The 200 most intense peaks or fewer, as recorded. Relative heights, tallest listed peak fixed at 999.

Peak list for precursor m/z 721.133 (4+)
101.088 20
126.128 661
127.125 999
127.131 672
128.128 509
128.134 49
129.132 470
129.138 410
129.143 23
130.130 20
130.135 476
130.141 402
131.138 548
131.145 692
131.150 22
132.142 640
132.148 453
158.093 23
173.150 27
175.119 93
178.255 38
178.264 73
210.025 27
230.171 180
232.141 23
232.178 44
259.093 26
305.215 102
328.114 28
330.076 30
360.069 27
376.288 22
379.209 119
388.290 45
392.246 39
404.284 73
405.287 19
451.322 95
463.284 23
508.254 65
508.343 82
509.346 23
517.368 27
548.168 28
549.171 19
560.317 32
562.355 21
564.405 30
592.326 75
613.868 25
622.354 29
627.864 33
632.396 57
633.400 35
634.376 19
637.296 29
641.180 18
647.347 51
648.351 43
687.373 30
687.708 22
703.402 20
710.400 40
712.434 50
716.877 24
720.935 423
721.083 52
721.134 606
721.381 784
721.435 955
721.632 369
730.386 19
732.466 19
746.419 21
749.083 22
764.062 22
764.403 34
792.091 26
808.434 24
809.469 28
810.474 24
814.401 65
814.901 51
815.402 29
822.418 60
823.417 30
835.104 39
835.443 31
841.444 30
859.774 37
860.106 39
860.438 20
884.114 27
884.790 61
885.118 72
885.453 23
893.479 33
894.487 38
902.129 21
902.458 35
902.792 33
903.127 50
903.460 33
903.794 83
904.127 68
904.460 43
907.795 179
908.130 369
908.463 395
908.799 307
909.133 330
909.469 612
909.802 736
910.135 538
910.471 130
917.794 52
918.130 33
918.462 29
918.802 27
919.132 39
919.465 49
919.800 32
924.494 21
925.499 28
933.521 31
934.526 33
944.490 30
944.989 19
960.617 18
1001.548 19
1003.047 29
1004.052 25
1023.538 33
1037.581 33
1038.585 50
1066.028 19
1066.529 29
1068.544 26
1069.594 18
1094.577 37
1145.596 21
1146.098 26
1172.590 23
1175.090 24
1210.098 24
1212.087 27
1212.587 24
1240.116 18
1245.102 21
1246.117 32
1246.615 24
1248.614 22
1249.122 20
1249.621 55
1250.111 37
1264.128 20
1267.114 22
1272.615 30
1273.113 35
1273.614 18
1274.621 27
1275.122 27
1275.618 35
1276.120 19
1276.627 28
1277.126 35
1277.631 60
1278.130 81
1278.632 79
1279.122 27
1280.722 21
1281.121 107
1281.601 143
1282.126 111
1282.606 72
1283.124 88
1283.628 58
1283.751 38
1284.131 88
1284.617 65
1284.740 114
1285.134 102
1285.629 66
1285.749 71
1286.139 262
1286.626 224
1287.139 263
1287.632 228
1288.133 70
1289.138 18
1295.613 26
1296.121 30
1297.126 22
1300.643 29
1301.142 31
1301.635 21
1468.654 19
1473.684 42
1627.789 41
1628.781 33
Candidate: [+304.2071]-SAETEK[+304.2071]E[-18.0106]MANMK[+304.2071]EEFGR
Reliability: favoured
Fragment ions:
reporter ion: 126.128
reporter ion: 127.125
reporter ion: 127.131
reporter ion: 128.128
reporter ion: 128.134
reporter ion: 129.132
reporter ion: 129.138
reporter ion: 129.143
reporter ion: 130.130
reporter ion: 130.135
reporter ion: 130.141
reporter ion: 131.138
reporter ion: 131.145
reporter ion: 131.150
reporter ion: 132.142
reporter ion: 132.148
y1-NH3: 158.093
y1: 175.119
y2: 232.141
tag ion: 305.215
y3: 379.209
b1: 392.246
b2: 463.284
y4: 508.254
b3: 592.326
b6^2: 627.864
y5: 637.296
y12^3: 687.373
y12^3 isotope: 687.708
precursor-NH3^4: 716.877
precursor^4: 721.134
precursor^4 isotope: 721.381
precursor^4 2nd isotope: 721.632
y13^3: 730.386
b12^3: 749.083
y14^3: 764.062
y14^3 isotope: 764.403
b13^3: 792.091
y11^2: 814.401
y11^2 isotope: 814.901
y11^2 2nd isotope: 815.402
b5: 822.418
b5 isotope: 823.417
b14^3: 835.104
b14^3 isotope: 835.443
b10^2: 841.444
y6: 1069.594
y14^2: 1145.596
y14^2 isotope: 1146.098
y11: 1627.789
y11 isotope: 1628.781

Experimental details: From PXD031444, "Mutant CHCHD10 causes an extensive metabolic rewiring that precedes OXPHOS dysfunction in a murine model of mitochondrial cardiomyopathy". Sample source (organism): Mus musculus. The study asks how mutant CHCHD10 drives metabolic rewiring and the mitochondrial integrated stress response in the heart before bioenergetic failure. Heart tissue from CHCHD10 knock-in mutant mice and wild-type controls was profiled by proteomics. Experimental condition: material: heart. Cleavage enzyme: trypsin. Fragmentation by HCD; spectra measured on Orbitrap Fusion Lumos.